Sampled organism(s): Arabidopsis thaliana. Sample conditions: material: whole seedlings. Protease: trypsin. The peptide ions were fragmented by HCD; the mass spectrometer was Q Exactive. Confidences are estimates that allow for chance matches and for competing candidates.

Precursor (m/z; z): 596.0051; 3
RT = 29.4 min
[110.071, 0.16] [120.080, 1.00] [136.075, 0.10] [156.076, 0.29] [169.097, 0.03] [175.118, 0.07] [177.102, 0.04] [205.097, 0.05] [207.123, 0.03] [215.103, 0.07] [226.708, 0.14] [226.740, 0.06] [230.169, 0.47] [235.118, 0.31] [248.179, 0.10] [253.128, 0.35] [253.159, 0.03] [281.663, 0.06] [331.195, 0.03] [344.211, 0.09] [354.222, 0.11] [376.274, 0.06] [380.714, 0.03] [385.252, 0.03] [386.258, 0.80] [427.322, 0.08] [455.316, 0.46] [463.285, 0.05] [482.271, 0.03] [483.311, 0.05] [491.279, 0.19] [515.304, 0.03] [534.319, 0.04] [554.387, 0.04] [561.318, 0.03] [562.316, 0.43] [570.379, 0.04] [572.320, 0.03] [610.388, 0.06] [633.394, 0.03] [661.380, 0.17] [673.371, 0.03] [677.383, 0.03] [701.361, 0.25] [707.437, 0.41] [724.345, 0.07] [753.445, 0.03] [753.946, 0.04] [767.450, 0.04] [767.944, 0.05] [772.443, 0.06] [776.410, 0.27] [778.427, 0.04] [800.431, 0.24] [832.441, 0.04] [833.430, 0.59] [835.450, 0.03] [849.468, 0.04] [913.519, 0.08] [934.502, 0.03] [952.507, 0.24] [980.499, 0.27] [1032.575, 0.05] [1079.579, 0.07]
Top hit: [TMT6plex]-NFAVDGFVPK[TMT6plex]PH
Confidence: 0.99
Formula: C79[13C]8H130N18[15N]2O20
Calculated mass: 1784.9979 Da
Error: -2.5 ppm
Intensity explained: 68%
Bonds covered: 11 of 11
Order not shown by the fragments: none
Peak assignments: {"156.076": "y1", "253.128": "y2", "610.388": "y3", "707.437": "y4", "354.222": "y4++", "344.211": "b1", "491.279": "b2", "562.316": "b3", "661.380": "b4", "776.410": "b5", "833.430": "b6", "980.499": "b7", "235.118": "y2-H2O", "463.285": "a2", "534.319": "a3", "633.394": "a4", "952.507": "a7", "177.102": "GF-CO internal", "205.097": "GF internal", "215.103": "VD internal", "427.322": "PK[TMT6plex]-CO internal", "455.316": "PK[TMT6plex] internal", "554.387": "VPK[TMT6plex] internal", "110.071": "H immonium", "120.080": "F immonium", "230.169": "intact tag"}